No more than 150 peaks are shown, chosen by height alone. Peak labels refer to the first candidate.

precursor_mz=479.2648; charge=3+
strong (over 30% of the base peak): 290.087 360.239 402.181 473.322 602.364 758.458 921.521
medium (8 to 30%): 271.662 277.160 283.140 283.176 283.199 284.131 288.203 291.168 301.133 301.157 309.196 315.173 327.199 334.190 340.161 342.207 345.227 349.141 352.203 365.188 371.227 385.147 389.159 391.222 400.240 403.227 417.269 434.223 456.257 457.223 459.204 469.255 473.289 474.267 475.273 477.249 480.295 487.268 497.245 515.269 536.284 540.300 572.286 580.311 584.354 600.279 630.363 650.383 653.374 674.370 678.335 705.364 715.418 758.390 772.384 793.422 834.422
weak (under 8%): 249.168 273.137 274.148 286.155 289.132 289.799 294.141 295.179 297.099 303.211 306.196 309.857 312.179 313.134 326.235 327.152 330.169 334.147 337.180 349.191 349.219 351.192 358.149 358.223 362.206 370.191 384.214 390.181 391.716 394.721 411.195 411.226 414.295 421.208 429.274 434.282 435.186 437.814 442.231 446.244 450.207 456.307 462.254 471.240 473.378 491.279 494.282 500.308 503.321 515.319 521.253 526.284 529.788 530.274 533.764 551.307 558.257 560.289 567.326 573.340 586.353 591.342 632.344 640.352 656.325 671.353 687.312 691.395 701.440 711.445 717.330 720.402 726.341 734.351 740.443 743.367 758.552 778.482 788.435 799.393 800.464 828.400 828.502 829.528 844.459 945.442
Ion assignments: 303.211 y2, 360.239 y3, 473.322 y4, 602.364 y5, 701.440 y6, 758.458 y7, 921.521 y8, 529.788 y9^2+, 580.311 y10^2+, 277.160 b2, 515.269 b4, 678.335 b5, 834.422 b7, 584.354 y5-H2O, 740.443 y7-H2O, 497.245 b4-H2O, 717.330 b6-H2O, 945.442 b8-H2O, 487.268 a4, 334.190 int LTH-H2O, 342.207 int VEI, 352.203 int LTH, 402.181 int THY, 456.257 int EIGR, 457.223 int HYGV, 459.204 int THYG
Rank 1: YLTHYGVEIGRK [firm, 99%]
Modifications: none
Theoretical neutral mass: 1434.7619 Da
Error: +7.4 ppm
Species: Hordeum vulgare
Cleavage: one end was not made by the enzyme
Stretches of unproven order: Y1-L2, R11-K12

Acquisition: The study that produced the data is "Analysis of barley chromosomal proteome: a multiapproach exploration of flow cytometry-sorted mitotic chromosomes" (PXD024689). Sample: Hordeum vulgare. Conditions of this sample: strain: Morex. Enzyme: trypsin. For these measurements the instrument was maXis.